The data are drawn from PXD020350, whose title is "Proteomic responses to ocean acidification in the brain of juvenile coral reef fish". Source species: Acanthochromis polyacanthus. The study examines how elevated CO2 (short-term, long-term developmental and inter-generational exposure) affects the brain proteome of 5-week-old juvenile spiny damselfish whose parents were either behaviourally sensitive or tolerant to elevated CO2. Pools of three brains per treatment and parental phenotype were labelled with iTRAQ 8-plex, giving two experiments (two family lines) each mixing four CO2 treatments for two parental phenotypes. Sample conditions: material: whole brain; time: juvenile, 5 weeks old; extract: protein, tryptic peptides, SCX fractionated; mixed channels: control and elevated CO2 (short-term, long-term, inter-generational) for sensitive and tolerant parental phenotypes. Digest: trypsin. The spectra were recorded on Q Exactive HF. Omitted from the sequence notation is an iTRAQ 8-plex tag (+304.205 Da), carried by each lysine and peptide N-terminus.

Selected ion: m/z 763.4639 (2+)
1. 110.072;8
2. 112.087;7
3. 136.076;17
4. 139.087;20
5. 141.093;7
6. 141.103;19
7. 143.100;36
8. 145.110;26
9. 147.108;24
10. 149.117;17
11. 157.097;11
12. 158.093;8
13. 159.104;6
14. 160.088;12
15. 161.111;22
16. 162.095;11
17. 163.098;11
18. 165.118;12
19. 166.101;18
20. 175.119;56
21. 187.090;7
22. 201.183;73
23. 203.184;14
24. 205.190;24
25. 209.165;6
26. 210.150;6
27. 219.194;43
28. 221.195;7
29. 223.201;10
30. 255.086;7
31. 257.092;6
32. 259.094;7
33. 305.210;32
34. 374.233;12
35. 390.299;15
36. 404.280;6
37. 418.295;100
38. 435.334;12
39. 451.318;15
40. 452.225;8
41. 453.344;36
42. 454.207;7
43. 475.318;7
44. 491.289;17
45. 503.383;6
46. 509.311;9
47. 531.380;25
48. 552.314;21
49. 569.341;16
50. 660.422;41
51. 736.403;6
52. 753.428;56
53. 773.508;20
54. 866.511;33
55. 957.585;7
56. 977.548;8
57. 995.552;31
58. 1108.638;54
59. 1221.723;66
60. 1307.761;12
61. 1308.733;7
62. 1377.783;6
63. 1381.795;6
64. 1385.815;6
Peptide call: LIELPSPPLSR
Certainty: almost certain
Mods: only the fixed ones; Calculated monoisotopic mass: 1524.9182 Da
Interpreted peaks:
1. 110.072;8 ?
2. 112.087;7 Imm-R-NH3
3. 136.076;17 ?
4. 139.087;20 ?
5. 141.093;7 ?
6. 141.103;19 ?
7. 143.100;36 ?
8. 145.110;26 ?
9. 147.108;24 ?
10. 149.117;17 ?
11. 157.097;11 ?
12. 158.093;8 y1-NH3
13. 159.104;6 ?
14. 160.088;12 ?
15. 161.111;22 ?
16. 162.095;11 ?
17. 163.098;11 ?
18. 165.118;12 ?
19. 166.101;18 ?
20. 175.119;56 y1
21. 187.090;7 ?
22. 201.183;73 ?
23. 203.184;14 ?
24. 205.190;24 ?
25. 209.165;6 ?
26. 210.150;6 ?
27. 219.194;43 ?
28. 221.195;7 ?
29. 223.201;10 ?
30. 255.086;7 ?
31. 257.092;6 ?
32. 259.094;7 ?
33. 305.210;32 whole tag
34. 374.233;12 ?
35. 390.299;15 a1
36. 404.280;6 ?
37. 418.295;100 b1
38. 435.334;12 ?
39. 451.318;15 ?
40. 452.225;8 ?
41. 453.344;36 ?
42. 454.207;7 ?
43. 475.318;7 ?
44. 491.289;17 ?
45. 503.383;6 a2
46. 509.311;9 ?
47. 531.380;25 b2
48. 552.314;21 y5-NH3
49. 569.341;16 y5
50. 660.422;41 b3
51. 736.403;6 y7-NH3
52. 753.428;56 y7
53. 773.508;20 b4
54. 866.511;33 y8
55. 957.585;7 b6
56. 977.548;8 y9-H2O
57. 995.552;31 y9
58. 1108.638;54 y10
59. 1221.723;66 ?
60. 1307.761;12 ?
61. 1308.733;7 ?
62. 1377.783;6 ?
63. 1381.795;6 ?
64. 1385.815;6 ?